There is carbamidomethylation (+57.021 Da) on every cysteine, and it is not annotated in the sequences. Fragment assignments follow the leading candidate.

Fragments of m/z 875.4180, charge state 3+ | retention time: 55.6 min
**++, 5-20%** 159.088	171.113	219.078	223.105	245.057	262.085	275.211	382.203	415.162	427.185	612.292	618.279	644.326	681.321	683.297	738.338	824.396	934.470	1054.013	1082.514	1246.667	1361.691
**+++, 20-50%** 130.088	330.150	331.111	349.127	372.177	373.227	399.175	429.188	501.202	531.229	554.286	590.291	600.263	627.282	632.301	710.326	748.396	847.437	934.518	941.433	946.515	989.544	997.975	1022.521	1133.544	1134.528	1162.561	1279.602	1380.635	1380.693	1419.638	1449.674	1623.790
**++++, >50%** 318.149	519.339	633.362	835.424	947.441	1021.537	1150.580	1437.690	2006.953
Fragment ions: 275.21 is y2 +KK | 519.34 is y4 +PF | 633.36 is y5 +N | 748.40 is y6 +D | 835.42 is y7 +S | 1021.54 is y9 +SV | 1150.58 is y10 +E | 1279.60 is y11 +E | 1437.69 is y13 +GT | 1623.79 is y14 +W | 941.43 is y17++ +NGS | 997.98 is y18++ +I | 130.09 is y1-NH3 | 1133.54 is y10-NH3 | 373.23 is int. PFK
Proposed sequence: LAMNSIINGSWGTEESVSDNPFKK
Confidence: 90%
Other possibilities: nothing close
Modifications: none
Formula: C114H178N30O39S
Precursor error: -10.1 ppm
Matched intensity: 38%
Bonds covered: 12 of 23
Source protein: Uncharacterized protein lgals4 isoform X3 (lgals4, A0A9R0BDJ3)

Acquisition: The sample was taken from Cyprinus carpio. Recorded for this sample: material: skin mucus; treatment: non-exposed control; group: non-exposed control. Digested with trypsin. Instrument of acquisition: TripleTOF 5600.